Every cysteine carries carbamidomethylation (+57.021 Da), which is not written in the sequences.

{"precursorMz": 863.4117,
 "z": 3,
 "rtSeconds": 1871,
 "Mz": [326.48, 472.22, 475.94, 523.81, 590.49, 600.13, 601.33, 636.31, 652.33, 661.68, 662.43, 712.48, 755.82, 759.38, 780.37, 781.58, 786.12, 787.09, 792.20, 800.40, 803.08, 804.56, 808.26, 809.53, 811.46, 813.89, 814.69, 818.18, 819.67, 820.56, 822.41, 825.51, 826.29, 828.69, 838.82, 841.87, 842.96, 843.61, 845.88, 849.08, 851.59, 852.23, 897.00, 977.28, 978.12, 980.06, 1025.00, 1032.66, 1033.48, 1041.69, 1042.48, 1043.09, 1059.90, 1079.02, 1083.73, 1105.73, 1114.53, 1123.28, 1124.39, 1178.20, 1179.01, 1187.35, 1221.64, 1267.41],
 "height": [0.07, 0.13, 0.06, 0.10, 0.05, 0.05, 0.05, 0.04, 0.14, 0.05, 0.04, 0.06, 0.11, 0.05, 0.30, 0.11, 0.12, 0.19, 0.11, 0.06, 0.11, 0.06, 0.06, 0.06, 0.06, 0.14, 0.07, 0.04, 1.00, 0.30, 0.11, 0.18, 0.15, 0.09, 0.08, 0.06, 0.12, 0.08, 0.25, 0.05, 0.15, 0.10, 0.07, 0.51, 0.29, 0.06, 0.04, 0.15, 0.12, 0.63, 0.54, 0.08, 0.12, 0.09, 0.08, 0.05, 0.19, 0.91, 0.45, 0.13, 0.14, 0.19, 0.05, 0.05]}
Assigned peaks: 780.37 = y6, 661.68 = y10(2+), 755.82 = y12(2+) +ST, 977.28 = y15(2+) +WQE, 1041.69 = y16(2+) +E, 1123.28 = y17(2+) +Y, 1187.35 = y18(2+) +Q, 825.51 = y19(3+) +T, 636.31 = b6, 822.41 = b7 +W, 1267.41 = b11, 1083.73 = b18(2+), 1221.64 = b20(2+) +FE, 1032.66 = y16-H2O(2+), 1178.20 = y18-H2O(2+), 819.67 = y13(2+) or y19-H2O(3+)
Best candidate: GGTQYEWQESTYIHKPPYFEK
ID confidence: high, 99%
Modifications: none
Intensity explained: 44%
Backbone bonds with an ion: 11 of 20
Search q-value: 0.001
Source protein: Aconitate hydratase (Tb10.61.2880, Q388J9)
Residues: 634-654
Organism: Trypanosoma brucei
Order taken from the database: Q8-E9, S10-T11, Y12-K15, P16-Y18, F19-E20

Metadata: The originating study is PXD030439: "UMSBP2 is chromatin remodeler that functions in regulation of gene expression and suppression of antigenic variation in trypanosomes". In terms of species, the sample is from Trypanosoma brucei. Cleavage enzyme: trypsin. Instrument and fragmentation method: LTQ Orbitrap, CID. Fragments were measured at unit resolution, so match them within 0.5 m/z.